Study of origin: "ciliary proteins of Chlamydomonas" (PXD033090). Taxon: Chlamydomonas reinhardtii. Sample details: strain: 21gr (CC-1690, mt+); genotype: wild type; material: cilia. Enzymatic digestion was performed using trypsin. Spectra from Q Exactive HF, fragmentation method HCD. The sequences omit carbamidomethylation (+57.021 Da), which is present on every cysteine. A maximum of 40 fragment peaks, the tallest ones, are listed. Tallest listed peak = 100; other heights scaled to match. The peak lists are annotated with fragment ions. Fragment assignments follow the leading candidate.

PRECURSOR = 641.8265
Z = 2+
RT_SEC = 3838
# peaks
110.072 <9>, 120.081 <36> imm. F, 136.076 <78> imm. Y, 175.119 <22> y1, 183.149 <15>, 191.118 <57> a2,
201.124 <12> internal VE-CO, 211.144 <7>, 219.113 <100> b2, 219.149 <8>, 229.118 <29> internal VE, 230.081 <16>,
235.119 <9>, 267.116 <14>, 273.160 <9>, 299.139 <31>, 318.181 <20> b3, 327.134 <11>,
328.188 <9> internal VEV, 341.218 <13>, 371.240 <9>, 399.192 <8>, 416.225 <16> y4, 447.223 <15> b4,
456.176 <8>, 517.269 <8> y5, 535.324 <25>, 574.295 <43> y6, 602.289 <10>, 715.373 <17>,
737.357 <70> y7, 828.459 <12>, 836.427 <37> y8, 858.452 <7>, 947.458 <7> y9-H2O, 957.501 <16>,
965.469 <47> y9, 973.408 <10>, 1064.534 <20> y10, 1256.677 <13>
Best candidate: AFVEVYGTGPSR (prob. 0.99)
Modified residues: none; Theoretical neutral mass: 1281.6354 Da; Explained intensity: 69%; Cleavages seen: 8 of 11; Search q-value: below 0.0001; Source protein: Dynein regulatory complex protein 1 (DRC1, P0DL09); Residues: 581-592; Precursor neutral mass: 1281.638 Da; Residues the ladder does not order: A1-F2, G9-S11